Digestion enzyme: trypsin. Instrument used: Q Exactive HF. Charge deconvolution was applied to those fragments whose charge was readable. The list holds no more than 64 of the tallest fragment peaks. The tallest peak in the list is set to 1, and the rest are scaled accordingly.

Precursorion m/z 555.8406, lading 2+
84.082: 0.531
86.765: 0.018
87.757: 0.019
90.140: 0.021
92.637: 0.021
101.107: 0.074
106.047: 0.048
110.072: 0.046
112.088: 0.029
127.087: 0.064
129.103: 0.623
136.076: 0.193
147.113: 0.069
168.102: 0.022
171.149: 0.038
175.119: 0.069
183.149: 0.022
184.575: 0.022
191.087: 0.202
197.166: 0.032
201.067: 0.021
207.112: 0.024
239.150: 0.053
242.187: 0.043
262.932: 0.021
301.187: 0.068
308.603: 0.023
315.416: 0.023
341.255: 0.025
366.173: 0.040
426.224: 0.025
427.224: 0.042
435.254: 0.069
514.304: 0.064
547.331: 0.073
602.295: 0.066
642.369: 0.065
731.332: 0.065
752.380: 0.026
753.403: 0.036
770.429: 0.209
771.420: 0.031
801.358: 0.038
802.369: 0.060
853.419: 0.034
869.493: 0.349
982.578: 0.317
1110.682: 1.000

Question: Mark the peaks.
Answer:
precursor: 1110.682
y1-H2O: 129.103
Imm-K-NH3: 84.082
y8: 869.493
y9: 982.578
y7: 770.429
a1: 101.107
precursor-NH3++: 547.331
y8++: 435.254
y1: 147.113
y3: 301.187
y6: 642.369
y5: 514.304
b2: 242.187
y7-NH3: 753.403
Imm-R-NH3: 112.088
b3: 341.255

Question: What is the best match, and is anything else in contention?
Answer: KLVQQGRPGK
Estimated probability: 99%

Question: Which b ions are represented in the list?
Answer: b2 and b3.

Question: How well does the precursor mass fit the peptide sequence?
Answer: Compared with the calculated m/z (555.8407), the error amounts to -0.3 ppm.